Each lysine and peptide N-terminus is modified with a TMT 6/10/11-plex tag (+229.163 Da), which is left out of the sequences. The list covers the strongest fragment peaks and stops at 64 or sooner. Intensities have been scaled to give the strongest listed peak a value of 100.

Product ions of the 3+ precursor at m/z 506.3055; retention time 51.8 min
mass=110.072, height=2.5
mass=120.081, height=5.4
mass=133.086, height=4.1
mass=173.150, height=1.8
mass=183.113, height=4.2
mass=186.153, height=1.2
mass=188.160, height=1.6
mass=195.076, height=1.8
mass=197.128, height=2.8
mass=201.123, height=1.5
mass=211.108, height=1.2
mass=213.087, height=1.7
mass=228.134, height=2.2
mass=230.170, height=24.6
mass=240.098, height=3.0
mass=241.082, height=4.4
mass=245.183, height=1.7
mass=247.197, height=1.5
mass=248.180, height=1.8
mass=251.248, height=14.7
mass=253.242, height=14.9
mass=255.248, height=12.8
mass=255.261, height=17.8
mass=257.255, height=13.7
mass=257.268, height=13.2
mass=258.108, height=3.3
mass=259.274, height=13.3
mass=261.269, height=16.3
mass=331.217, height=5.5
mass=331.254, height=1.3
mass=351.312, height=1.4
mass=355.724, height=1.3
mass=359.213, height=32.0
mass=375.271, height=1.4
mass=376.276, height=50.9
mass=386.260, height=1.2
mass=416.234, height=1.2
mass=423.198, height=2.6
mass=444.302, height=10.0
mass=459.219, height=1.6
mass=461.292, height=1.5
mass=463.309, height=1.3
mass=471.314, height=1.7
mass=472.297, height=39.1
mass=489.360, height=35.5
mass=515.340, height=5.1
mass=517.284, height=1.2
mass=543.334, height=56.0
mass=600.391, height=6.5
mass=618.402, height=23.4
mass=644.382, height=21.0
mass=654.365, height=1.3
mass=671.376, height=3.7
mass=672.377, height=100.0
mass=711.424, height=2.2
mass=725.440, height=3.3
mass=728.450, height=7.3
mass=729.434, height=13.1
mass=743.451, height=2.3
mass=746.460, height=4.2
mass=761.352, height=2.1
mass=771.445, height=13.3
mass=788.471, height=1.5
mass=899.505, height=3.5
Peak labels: 376.276 -> y_1, 489.360 -> y_2, 245.183 -> y_2²⁺, 618.402 -> y_3, 746.460 -> y_4, 359.213 -> b_1, 472.297 -> b_2, 543.334 -> b_3, 672.377 -> b_4, 771.445 -> b_5, 899.505 -> b_6, 600.391 -> y_3-H2O, 728.450 -> y_4-H2O, 729.434 -> y_4-NH3, 654.365 -> b_4-H2O, 331.217 -> a_1, 444.302 -> a_2, 515.340 -> a_3, 644.382 -> a_4, 743.451 -> a_5, 228.134 -> int(VQ), 240.098 -> int(QE-H2O), 258.108 -> int(QE), 230.170 -> whole tag
Possible identities:
* EIAEVQELK (0.99)
Mods: only the fixed ones | Elemental formula: C62[13C]8H119N13[15N]2O21 | Theoretical neutral mass: 1515.8914 Da | Error: +2.2 ppm | Bond coverage: 8 of 8 | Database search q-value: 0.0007 | Source protein: ATP synthase subunit d, mitochondrial (KIW84_065019, A0A9D4WBT4) | Measured neutral mass: 1515.895 Da

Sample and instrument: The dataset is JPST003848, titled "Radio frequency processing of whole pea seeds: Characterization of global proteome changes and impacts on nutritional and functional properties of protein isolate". Organism: Lathyrus oleraceus subsp. oleraceus. Sample details: material: seed protein isolate. Proteins were digested with trypsin. The instrument was Q Exactive.